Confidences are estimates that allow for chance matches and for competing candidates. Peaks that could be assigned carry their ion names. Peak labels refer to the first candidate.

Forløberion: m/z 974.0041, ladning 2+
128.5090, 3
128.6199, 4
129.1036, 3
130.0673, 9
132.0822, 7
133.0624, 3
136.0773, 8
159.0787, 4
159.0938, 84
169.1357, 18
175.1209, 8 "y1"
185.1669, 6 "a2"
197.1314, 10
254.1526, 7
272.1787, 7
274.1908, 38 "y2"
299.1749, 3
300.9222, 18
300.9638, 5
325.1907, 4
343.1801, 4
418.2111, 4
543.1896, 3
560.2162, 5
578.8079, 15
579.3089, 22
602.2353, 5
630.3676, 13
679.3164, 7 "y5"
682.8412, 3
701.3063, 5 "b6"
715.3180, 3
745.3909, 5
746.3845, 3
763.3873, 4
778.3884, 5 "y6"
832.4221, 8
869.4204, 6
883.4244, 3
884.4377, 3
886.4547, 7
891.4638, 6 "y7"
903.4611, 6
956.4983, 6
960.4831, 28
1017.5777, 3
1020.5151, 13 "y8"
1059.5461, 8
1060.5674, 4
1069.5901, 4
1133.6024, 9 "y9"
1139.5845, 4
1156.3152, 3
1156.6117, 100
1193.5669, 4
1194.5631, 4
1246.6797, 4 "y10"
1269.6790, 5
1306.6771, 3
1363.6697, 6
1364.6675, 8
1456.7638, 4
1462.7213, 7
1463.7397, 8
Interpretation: LVDDEELIELVEM(+15.99)EVR
Confidence: 0.99
Competing matches: none close
Modified residues: oxidation on M13
Formula: C83H139N19O32S
Theoretical neutral mass: 1945.9554 Da
Mass error: +19.6 ppm
Explained intensity: 16%
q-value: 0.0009
Peptide ends: one end was not made by the enzyme
Order not shown by the fragments: L1-E6, E12-E14

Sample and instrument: Conditions of this sample: material: bacterial cells; medium: meat simulation medium; time: exponential growth phase. Proteolytic enzyme: trypsin. Precursors were fragmented using HCD; instrument: Q Exactive HF-X.